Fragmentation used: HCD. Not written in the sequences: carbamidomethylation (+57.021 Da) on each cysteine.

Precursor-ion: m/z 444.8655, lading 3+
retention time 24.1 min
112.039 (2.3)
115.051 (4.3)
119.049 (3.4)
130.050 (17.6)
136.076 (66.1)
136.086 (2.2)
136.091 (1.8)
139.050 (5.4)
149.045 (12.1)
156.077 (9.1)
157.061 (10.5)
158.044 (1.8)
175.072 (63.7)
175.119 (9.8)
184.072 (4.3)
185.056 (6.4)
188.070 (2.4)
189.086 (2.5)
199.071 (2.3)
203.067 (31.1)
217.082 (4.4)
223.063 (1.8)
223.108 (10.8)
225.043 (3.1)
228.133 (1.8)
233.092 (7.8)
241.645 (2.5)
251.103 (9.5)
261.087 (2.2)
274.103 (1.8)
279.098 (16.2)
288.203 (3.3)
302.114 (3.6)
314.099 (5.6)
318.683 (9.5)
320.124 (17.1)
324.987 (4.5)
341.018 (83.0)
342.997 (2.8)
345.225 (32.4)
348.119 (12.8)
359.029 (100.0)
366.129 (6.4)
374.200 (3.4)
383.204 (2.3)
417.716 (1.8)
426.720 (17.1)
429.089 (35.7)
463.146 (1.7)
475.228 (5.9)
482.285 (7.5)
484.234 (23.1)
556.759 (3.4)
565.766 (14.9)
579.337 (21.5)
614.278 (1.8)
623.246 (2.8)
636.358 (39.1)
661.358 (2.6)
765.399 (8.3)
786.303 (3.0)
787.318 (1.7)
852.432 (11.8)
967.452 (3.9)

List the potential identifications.
DSYDSEGPHGLR [almost certain]

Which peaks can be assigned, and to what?
136.076 immonium Y
136.091 y2-NH3++
175.072 a2
175.119 y1
185.056 b2-H2O
189.086 internal SE-CO
199.071 internal SE-H2O
203.067 b2
217.082 internal SE
223.108 internal SY-CO
233.092 internal SY-H2O
241.645 y4++
251.103 internal SY
274.103 internal SEG
279.098 internal YD
288.203 y2
318.683 y6++
345.225 y3
348.119 b3-H2O
366.129 b3
374.200 y7-H2O++
383.204 y7++
417.716 y8-H2O++
426.720 y8++
463.146 b4-H2O
475.228 y9-H2O++
482.285 y4
484.234 y9++
556.759 y10-H2O++
565.766 y10++
579.337 y5
636.358 y6
765.399 y7
852.432 y8
967.452 y9

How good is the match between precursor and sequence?
Error +0.3 ppm vs. calculated m/z 444.8653.

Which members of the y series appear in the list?
y1, y2, y3, y4, y5, y6, y7, y8, y9 and y10.